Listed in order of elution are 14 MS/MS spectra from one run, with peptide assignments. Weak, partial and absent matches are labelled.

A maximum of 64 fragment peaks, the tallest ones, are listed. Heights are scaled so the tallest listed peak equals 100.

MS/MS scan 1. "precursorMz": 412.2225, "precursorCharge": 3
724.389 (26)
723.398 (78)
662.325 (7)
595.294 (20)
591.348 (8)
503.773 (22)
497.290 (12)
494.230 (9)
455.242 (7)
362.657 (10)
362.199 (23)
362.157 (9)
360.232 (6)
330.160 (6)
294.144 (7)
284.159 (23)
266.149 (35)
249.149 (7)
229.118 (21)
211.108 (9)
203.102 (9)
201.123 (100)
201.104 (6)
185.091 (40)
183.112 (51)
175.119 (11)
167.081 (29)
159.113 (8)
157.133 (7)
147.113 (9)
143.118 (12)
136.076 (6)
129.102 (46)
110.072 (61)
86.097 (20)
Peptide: EVPSVPEHGRK
Confidence in the match: firm, 99%
Ion assignments:
ion	m/z
imm. H	110.072
y1-H2O	129.102
y1	147.113
internal PS-H2O	167.081
internal PS	185.091
a2	201.123
b2-H2O	211.108
b2	229.118
y4^2+	249.149
internal VPS-H2O	266.149
internal VPS	284.159
y3	360.232
y6^2+	362.199
y8^2+	455.242
y4	497.290
y9^2+	503.773
y6	723.398

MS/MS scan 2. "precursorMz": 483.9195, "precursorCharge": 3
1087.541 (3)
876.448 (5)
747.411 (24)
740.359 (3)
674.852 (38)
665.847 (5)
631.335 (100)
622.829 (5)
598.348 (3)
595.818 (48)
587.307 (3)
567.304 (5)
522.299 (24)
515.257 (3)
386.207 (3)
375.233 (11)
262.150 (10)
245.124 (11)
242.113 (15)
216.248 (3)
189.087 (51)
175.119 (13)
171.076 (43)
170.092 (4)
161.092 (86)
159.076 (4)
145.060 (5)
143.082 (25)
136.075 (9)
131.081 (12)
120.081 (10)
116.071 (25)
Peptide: TSAGTRQ(deam)PQFISR
Confidence in the match: firm, 98%
Ion assignments:
ion	m/z
imm. F	120.081
internal SA-CO	131.081
internal SA	159.076
a2	161.092
b2-H2O	171.076
y1	175.119
b2	189.087
b3-H2O	242.113
y2-NH3	245.124
y2	262.150
y3	375.233
y4	522.299
y9^2+	567.304
y10-NH3^2+	587.307
y10^2+	595.818
y11-NH3^2+	622.829
y11^2+	631.335
y12-H2O^2+	665.847
y12^2+	674.852
y6	747.411
y7	876.448

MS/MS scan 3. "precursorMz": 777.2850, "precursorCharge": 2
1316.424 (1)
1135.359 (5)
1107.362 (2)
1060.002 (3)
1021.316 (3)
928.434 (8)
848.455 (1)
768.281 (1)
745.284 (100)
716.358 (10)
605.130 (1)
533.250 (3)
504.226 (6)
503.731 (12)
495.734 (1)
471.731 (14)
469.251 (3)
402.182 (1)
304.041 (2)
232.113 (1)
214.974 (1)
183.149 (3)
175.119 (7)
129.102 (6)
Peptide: C(pyrocam)C(cam)EDGMRENPM(ox)R
Confidence in the match: good, 85%
Ion assignments:
ion	m/z
y1	175.119
b2	304.041
y3-NH3	402.182
y4-CH4SO	469.251
y8-CH4SO^2+	471.731
y8^2+	503.731
y4	533.250
b5	605.130
precursor-CH4SO^2+	745.284
precursor-H2O^2+	768.281
b8	1021.316
a9	1107.362
b9	1135.359

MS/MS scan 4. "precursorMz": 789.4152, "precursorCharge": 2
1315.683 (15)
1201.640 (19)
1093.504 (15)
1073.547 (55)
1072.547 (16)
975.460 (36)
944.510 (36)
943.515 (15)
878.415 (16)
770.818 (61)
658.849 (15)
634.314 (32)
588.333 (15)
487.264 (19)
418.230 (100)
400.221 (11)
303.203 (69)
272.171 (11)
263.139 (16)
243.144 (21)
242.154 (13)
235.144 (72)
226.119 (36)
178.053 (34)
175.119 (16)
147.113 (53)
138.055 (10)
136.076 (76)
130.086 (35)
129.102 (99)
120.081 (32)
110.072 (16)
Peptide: YVNKEIQN(deam)AVN(deam)GVK
Confidence in the match: tentative, 60%
Close rivals: YVNKEIQ(deam)NAVN(deam)GVK - speculative, 35%
Positional isomers that this scan does not fully resolve.
Ion assignments, assuming the first:
ion	m/z
y1-H2O	129.102
y1-NH3	130.086
imm. Y	136.076
y1	147.113
a2	235.144
internal NK	243.144
b2	263.139
y3	303.203
y4-H2O	400.221
y4	418.230
b4-H2O	487.264
y6	588.333
b5	634.314
y9	944.510
y10	1073.547
y11	1201.640
y12	1315.683

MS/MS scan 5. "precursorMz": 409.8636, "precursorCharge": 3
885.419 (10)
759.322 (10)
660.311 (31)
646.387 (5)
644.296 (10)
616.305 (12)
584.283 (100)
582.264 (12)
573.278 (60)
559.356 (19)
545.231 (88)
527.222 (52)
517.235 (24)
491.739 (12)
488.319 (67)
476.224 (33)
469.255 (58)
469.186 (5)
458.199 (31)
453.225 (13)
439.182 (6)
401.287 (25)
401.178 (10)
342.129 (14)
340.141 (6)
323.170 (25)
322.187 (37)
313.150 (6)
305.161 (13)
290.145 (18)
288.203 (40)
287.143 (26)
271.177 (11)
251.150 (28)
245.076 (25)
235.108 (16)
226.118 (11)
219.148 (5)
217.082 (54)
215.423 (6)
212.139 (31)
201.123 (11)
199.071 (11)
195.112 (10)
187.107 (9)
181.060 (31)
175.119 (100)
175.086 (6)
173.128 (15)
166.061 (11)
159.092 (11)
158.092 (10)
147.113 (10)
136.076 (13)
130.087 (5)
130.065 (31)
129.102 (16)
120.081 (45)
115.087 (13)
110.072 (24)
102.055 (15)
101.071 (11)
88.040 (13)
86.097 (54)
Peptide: RQ(deam)DGSVDFFR
Confidence in the match: good, 90%
Ion assignments:
ion	m/z
imm. D	88.040
imm. F	120.081
y1-NH3	158.092
y1	175.119
y2-NH3	305.161
y2	322.187
b3	401.178
b4	458.199
y3	469.255
a5	517.235
b5-H2O	527.222
b5	545.231
y4	584.283
a6	616.305
b6	644.296
b7	759.322

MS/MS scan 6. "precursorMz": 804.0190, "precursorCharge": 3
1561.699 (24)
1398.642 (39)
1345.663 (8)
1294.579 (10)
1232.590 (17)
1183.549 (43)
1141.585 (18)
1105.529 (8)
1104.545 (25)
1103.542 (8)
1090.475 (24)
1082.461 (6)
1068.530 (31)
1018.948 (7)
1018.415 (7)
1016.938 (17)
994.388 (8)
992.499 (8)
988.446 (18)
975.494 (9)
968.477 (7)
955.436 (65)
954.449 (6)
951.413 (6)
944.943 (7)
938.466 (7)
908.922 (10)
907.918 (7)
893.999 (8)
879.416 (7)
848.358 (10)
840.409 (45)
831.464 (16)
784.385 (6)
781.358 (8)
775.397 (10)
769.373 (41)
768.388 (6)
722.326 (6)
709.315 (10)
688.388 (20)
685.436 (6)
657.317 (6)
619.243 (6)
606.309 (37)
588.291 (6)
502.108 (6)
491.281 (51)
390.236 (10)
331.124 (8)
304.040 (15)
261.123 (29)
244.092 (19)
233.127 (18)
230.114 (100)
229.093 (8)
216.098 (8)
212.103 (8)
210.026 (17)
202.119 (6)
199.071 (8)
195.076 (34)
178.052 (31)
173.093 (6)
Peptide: TQFNNNEYSQDLDAYN(deam)TKDK as its M+1 isotope
Confidence in the match: good, 90%
Ion assignments:
ion	m/z
a2	202.119
b2-H2O	212.103
internal SQ	216.098
internal NN	229.093
b2	230.114
internal NE	244.092
internal SQD	331.124
y3	390.236
y4	491.281
y5-H2O	588.291
y5	606.309
y6	769.373
y13^2+	781.358
y7	840.409
b7	848.358
y16-NH3^2+	951.413
y8	955.436
b8-NH3	994.388
y17^2+	1016.938
y9	1068.530
y18^2+	1090.475
y10	1183.549
y11-NH3	1294.579
y12	1398.642
y13	1561.699

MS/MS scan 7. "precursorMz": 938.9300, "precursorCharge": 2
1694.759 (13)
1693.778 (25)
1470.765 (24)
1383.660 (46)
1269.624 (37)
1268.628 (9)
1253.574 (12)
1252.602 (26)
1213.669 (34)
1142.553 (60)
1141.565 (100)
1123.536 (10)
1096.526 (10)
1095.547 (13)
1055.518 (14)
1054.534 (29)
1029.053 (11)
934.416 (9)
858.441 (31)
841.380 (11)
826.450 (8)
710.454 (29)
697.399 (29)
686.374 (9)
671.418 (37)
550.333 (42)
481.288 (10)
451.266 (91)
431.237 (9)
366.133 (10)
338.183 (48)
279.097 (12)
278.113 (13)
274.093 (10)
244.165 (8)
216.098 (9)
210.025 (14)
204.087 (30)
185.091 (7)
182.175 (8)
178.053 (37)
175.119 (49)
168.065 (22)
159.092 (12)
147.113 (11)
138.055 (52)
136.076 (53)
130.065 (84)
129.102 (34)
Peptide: YN(deam)SQNQSNNQ(deam)FVLYR
Confidence in the match: fair, 70%
Close rivals: YNSQ(deam)NQSNNQ(deam)FVLYR - speculative, 10%; YNSQNQSNNQ(deam)FVLYR as its M+1 isotope - speculative, 5%
Ion assignments, assuming the first:
ion	m/z
imm. Y	136.076
y1	175.119
internal SQ	216.098
b2	279.097
y2	338.183
b3	366.133
y3	451.266
y4	550.333
y5	697.399
y6	826.450
y8	1054.534
y9	1141.565
y10-NH3	1252.602
y10	1269.624
y11	1383.660

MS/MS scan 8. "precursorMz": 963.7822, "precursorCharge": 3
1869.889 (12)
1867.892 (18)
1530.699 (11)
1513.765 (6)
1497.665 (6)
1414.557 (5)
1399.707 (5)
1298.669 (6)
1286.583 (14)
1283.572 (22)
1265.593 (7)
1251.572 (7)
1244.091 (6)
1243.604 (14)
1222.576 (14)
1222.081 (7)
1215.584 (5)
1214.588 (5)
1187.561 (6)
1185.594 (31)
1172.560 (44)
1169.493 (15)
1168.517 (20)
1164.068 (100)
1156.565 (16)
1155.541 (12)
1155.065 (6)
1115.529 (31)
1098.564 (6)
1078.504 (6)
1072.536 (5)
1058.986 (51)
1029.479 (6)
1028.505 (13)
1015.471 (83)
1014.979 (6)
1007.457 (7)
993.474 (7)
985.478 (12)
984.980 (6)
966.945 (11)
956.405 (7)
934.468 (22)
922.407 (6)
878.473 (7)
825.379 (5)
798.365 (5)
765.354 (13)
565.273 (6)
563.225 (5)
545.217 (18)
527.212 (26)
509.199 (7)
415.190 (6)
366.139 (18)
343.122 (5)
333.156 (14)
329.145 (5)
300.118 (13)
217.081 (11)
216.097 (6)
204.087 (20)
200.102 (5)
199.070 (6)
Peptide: not identified

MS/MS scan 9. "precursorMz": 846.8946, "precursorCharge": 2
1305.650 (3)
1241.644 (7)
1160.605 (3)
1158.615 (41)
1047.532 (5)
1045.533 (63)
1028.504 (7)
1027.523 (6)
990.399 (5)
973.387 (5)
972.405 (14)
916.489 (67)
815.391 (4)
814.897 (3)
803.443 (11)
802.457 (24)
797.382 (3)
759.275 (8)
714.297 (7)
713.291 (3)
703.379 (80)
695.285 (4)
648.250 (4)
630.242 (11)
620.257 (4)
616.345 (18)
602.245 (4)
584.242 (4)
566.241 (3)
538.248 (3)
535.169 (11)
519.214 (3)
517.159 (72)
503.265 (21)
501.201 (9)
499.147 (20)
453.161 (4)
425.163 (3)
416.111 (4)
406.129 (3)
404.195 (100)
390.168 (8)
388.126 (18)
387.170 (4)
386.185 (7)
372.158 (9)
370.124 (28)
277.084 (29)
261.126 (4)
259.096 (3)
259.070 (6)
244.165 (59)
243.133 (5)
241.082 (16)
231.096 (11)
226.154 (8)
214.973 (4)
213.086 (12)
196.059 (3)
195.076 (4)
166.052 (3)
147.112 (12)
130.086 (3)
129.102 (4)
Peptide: EEEM(ox)LENVSLVC(cam)PK
Confidence in the match: firm, 99%
Ion assignments:
ion	m/z
y1-H2O	129.102
y1-NH3	130.086
y1	147.112
y2-H2O	226.154
a2	231.096
b2-H2O	241.082
internal LE	243.133
y2	244.165
internal M(ox)L	261.126
internal EM(ox)	277.084
b3-H2O	370.124
internal EM(ox)L-H2O	372.158
y3-H2O	386.185
y3-NH3	387.170
internal EM(ox)L	390.168
y3	404.195
internal EEM(ox)	406.129
y4	503.265
b4-H2O	517.159
internal EEM(ox)L	519.214
b4	535.169
y5	616.345
a5	620.257
b5-H2O	630.242
b5	648.250
y6	703.379
precursor-CH4SO^2+	814.897
y8	916.489
b8-H2O	972.405
b8-NH3	973.387
b8	990.399
y9-H2O	1027.523
y9-NH3	1028.504
y9	1045.533
y10	1158.615
y11-CH4SO	1241.644
y11	1305.650

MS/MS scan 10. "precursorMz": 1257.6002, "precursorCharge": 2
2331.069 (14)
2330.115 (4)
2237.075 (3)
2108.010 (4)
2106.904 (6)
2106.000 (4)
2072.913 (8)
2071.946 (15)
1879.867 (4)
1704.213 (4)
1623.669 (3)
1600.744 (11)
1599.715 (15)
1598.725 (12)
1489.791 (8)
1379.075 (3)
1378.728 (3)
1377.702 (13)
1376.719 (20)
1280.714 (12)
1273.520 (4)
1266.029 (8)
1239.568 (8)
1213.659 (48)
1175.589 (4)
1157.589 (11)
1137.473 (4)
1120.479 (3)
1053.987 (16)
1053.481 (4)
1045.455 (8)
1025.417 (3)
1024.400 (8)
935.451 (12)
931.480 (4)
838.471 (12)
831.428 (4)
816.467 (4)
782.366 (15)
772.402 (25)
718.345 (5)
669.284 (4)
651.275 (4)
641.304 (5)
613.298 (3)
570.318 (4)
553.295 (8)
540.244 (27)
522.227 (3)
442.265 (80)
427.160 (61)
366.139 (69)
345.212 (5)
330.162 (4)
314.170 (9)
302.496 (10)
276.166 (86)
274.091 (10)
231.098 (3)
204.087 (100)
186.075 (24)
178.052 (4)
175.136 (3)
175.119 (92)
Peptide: IASFSQN(deam)C(cam)DIYPGKDFVQPPTK as its M+1 isotope
Confidence in the match: fair, 80%
Close rivals: IASFSQ(deam)NC(cam)DIYPGKDFVQPPTK as its M+1 isotope - speculative, 10%
Ion assignments, assuming the first:
ion	m/z
y3	345.212
y4	442.265
y5-NH3	553.295
y5	570.318
y7	816.467
y8	931.480
b9	1024.400
b10-NH3	1120.479
b10	1137.473
y11	1213.659
y12	1376.719
y13	1489.791
y16	1879.867
b18	2071.946

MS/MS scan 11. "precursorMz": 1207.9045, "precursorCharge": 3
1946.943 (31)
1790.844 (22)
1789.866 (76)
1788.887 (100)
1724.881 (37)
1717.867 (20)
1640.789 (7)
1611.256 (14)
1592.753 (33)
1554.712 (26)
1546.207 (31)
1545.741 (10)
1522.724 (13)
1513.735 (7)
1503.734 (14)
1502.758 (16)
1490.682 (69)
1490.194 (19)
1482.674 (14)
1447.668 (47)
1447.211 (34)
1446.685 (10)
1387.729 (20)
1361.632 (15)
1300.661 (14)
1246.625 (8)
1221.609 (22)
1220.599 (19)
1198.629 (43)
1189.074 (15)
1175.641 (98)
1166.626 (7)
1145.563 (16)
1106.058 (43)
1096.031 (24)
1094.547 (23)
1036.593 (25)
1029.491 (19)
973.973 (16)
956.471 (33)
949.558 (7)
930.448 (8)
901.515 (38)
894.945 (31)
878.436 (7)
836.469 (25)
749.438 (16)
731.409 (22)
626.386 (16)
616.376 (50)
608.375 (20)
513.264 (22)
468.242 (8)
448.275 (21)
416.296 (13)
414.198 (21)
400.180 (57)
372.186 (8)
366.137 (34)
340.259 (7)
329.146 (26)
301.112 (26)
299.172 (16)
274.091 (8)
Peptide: VDNALQSGNSQ(deam)ESVTEQDSKDSTYSLSSTLTLSK as its M+1 isotope
Confidence in the match: fair, 65%
Close rivals: VDNALQ(deam)SGNSQESVTEQDSKDSTYSLSSTLTLSK as its M+1 isotope - speculative, 25%
Ion assignments, assuming the first:
ion	m/z
internal NAL	299.172
internal DNA	301.112
b3	329.146
a4	372.186
b4	400.180
internal DNAL	414.198
y4	448.275
b5	513.264
y7	749.438
y8	836.469
y9	949.558
y10	1036.593
y20^2+	1096.031
y21^2+	1145.563
y22^2+	1189.074
y25^2+	1361.632
y13	1387.729
y28^2+	1490.682
y14	1502.758
y29-NH3^2+	1546.207
y29^2+	1554.712
y30^2+	1611.256
y16	1717.867

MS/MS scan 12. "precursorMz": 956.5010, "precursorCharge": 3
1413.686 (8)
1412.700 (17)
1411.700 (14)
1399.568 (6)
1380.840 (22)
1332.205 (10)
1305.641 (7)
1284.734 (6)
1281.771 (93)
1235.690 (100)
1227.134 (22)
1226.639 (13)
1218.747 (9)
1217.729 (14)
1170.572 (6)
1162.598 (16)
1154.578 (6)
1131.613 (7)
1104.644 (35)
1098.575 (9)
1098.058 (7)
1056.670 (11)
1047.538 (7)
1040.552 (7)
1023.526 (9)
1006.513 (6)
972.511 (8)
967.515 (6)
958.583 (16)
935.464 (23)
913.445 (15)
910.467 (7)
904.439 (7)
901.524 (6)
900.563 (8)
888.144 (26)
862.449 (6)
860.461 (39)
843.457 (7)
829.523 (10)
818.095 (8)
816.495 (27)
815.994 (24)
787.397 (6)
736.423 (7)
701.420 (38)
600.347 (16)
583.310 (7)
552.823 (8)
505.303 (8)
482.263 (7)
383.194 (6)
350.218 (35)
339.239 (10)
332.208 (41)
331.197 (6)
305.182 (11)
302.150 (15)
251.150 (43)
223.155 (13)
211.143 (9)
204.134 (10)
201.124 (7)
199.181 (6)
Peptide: GFPIKEDFLEQ(deam)SEQLFGAKPVSLTGK as its M+1 isotope
Confidence in the match: good, 85%
Close rivals: GFPIKEDFLEQSEQ(deam)LFGAKPVSLTGK as its M+1 isotope - speculative, 5%
Ion assignments, assuming the first:
ion	m/z
y4-NH3^2+	201.124
y2	204.134
b3	302.150
y3	305.182
internal PIK	339.239
y5	505.303
y11^2+	552.823
internal PIKED	583.310
y7	701.420
b7	787.397
y8	829.523
y24^3+	888.144
y9	900.563
y17^2+	910.467
y19^2+	1040.552
b9	1047.538
y20^2+	1098.058
y11	1104.644
y21^2+	1162.598
y12	1217.729
y22^2+	1226.639
y22^2+ 13C	1227.134
b11	1305.641
b24^2+	1332.205

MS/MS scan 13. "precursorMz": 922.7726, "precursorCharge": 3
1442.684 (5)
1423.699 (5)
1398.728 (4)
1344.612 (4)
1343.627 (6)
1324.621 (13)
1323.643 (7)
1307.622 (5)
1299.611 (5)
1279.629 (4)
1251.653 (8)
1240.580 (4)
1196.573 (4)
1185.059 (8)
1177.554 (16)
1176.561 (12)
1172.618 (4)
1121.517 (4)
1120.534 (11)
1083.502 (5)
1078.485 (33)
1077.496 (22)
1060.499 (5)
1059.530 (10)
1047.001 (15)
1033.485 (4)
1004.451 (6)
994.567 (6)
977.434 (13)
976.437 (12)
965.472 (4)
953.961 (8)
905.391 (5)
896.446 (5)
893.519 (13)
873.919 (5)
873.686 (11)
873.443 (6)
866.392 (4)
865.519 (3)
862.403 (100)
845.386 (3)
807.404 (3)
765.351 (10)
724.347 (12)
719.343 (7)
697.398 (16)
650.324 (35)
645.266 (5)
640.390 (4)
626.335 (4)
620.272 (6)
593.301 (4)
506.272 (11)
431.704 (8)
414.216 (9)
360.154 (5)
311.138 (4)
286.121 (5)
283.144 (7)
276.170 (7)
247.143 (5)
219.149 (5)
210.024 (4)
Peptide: YFKPGMPFDLM(ox)VFVTN(deam)PDGSPAYR
Confidence in the match: good, 95%
Ion assignments:
ion	m/z
internal VF-CO	219.149
internal VF	247.143
internal FK	276.170
a2	283.144
internal PGM	286.121
b2	311.138
internal PFD	360.154
internal KPGM	414.216
y8^2+	431.704
y4	506.272
b5	593.301
internal PFDLM(ox)	620.272
internal PGMPFD	645.266
y6	650.324
internal PFDLM(ox)V	719.343
b6	724.347
y7	765.351
y8-NH3	845.386
y8	862.403
y9	977.434
y10	1078.485
b9	1083.502
y11	1177.554
b10	1196.573
y12	1324.621
b11	1343.627
y13	1423.699
b12	1442.684

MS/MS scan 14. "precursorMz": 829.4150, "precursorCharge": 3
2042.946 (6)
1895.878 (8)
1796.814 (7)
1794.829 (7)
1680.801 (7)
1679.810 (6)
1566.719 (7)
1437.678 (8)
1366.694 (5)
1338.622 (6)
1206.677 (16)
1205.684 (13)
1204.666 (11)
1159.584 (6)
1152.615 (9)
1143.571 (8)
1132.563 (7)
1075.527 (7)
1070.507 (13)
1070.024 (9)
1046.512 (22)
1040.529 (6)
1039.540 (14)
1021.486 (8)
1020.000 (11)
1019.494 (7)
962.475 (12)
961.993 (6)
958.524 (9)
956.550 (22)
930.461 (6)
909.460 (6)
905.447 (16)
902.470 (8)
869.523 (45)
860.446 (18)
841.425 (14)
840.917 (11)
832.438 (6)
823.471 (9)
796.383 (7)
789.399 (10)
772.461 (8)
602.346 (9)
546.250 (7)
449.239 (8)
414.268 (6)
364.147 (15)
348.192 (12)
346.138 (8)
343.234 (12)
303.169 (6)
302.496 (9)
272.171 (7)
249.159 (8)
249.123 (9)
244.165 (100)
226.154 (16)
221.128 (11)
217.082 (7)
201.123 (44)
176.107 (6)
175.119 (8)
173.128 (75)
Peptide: SLFEKYVFIGLYEKMEQVPK plus a calcium ion in place of two protons (+37.947 Da), site not determined
Confidence in the match: tentative, 40%
Ion assignments:
ion	m/z
a2	173.128
b2	201.123
y2-H2O	226.154
y2	244.165
b5^2+	303.169
y3	343.234
b3	348.192
y17^2+	1070.024
y18^2+	1143.571

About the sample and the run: Species sampled: Homo sapiens. Recorded for this sample: material: depleted plasma; treatment: adalimumab; clinical group: axial spondyloarthritis, non-responder. Digestion was done with trypsin. The experiment used Q Exactive HF as its mass spectrometer.